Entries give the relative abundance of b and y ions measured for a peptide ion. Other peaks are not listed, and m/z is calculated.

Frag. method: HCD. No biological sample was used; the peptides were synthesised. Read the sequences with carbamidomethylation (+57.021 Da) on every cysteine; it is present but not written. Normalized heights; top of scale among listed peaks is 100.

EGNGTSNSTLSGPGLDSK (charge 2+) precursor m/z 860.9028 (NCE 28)
> 147.1128 ... 6 "y1"
> 187.0713 ... 2 "b2"
> 234.1448 ... 30 "y2"
> 301.1143 ... 5 "b3"
> 349.1718 ... 38 "y3"
> 358.1357 ... 4 "b4"
> 459.1834 ... 5 "b5"
> 462.2558 ... 6 "y4"
> 519.2773 ... 6 "y5"
> 546.2155 ... 2 "b6"
> 616.3301 ... 46 "y6"
> 660.2584 ... 4 "b7"
> 673.3515 ... 88 "y7"
> 682.3386 ... 2 "y14++"
> 710.8494 ... 3 "y15++"
> 747.2904 ... 4 "b8"
> 760.3835 ... 100 "y8"
> 767.8708 ... 5 "y16++"
> 796.3815 ... 2 "y17++"
> 848.3381 ... 4 "b9"
> 873.4677 ... 40 "y9"
> 961.4221 ... 5 "b10"
> 974.5153 ... 37 "y10"
> 1048.4541 ... 5 "b11"
> 1061.5474 ... 41 "y11"
> 1105.4756 ... 2 "b12"
> 1175.5902 ... 26 "y12"
> 1262.6223 ... 45 "y13"
> 1363.6699 ... 9 "y14"
> 1372.6339 ... 3 "b15"
> 1420.6914 ... 9 "y15"
> 1487.6609 ... 3 "b16"

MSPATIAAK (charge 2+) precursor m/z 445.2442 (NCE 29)
> 147.1128 ... 10 "y1"
> 218.1499 ... 4 "y2"
> 219.0798 ... 18 "b2"
> 289.1870 ... 8 "y3"
> 336.2080 ... 100 "y7++"
> 379.7240 ... 5 "y8++"
> 402.2711 ... 5 "y4"
> 503.3188 ... 19 "y5"
> 574.3559 ... 23 "y6"
> 671.4086 ... 56 "y7"
> 758.4407 ... 15 "y8"

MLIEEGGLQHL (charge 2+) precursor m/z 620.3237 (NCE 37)
> 132.1019 ... 3 "y1"
> 245.1318 ... 100 "b2"
> 269.1608 ... 99 "y2"
> 358.2159 ... 10 "b3"
> 397.2194 ... 15 "y3"
> 510.3035 ... 6 "y4"
> 567.3250 ... 11 "y5"
> 624.3464 ... 36 "y6"
> 753.3890 ... 30 "y7"
> 882.4316 ... 50 "y8"
> 995.5156 ... 34 "y9"
> 1108.5997 ... 5 "y10"

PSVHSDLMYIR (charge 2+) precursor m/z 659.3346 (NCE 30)
> 175.1190 ... 21 "y1"
> 185.0921 ... 24 "b2"
> 284.1605 ... 9 "b3"
> 288.2030 ... 8 "y2"
> 421.2194 ... 17 "b4"
> 451.2664 ... 6 "y3"
> 508.2514 ... 2 "b5"
> 517.7581 ... 79 "y8++"
> 567.2922 ... 25 "y9++"
> 572.2788 ... 1 "b10++"
> 582.3068 ... 8 "y4"
> 610.8082 ... 35 "y10++"
> 623.2784 ... 6 "b6"
> 695.3909 ... 30 "y5"
> 810.4178 ... 25 "y6"
> 867.4029 ... 4 "b8"
> 897.4499 ... 100 "y7"
> 1030.4662 ... 7 "b9"
> 1034.5088 ... 67 "y8"
> 1133.5771 ... 8 "y9"
> 1143.5503 ... 4 "b10"

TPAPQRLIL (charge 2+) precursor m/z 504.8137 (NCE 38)
> 132.1019 ... 4 "y1"
> 199.1077 ... 28 "b2"
> 245.1860 ... 1 "y2"
> 270.1448 ... 11 "b3"
> 326.1823 ... 3 "b6++"
> 370.2449 ... 20 "y6++"
> 382.7243 ... 2 "b7++"
> 454.2898 ... 2 "y8++"
> 514.3712 ... 5 "y4"
> 642.4297 ... 10 "y5"
> 651.3573 ... 2 "b6"
> 739.4825 ... 100 "y6"
> 764.4413 ... 2 "b7"
> 810.5196 ... 45 "y7"
> 907.5724 ... 9 "y8"

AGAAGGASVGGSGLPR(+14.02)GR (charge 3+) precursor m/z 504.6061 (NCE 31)
> 129.0659 ... 9 "b2"
> 200.1030 ... 20 "b3"
> 271.1401 ... 3 "b4"
> 407.2381 ... 2 "y8++"
> 435.7488 ... 13 "y9++"
> 485.2831 ... 9 "y10++"
> 528.7991 ... 24 "y11++"
> 564.3176 ... 12 "y12++"
> 592.8284 ... 29 "y13++"
> 621.3391 ... 100 "y14++"
> 656.8577 ... 41 "y15++"
> 692.3762 ... 7 "y16++"
> 720.8870 ... 7 "y17++"
> 870.4904 ... 2 "y9"

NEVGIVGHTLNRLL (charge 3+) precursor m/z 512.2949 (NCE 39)
> 132.1019 ... 6 "y1"
> 244.0928 ... 63 "b2"
> 245.1860 ... 4 "y2"
> 343.1612 ... 14 "b3"
> 400.1827 ... 1 "b4"
> 401.2871 ... 8 "y3"
> 433.7640 ... 38 "y7++"
> 462.2747 ... 27 "y8++"
> 511.8089 ... 30 "y9++"
> 515.3300 ... 24 "y4"
> 568.3510 ... 5 "y10++"
> 596.8617 ... 22 "y11++"
> 628.4141 ... 49 "y5"
> 646.3959 ... 5 "y12++"
> 729.4617 ... 100 "y6"
> 866.5207 ... 23 "y7"
> 923.5421 ... 78 "y8"
> 1022.6105 ... 30 "y9"
> 1135.6946 ... 1 "y10"
> 1192.7161 ... 3 "y11"

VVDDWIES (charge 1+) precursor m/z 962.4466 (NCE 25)
> 199.1441 ... 6 "b2"
> 235.0925 ... 2 "y2"
> 314.1711 ... 5 "b3"
> 348.1765 ... 4 "y3"
> 429.1980 ... 38 "b4"
> 534.2559 ... 7 "y4"
> 615.2773 ... 100 "b5"
> 728.3614 ... 63 "b6"
> 764.3098 ... 2 "y6"
> 857.4039 ... 26 "b7"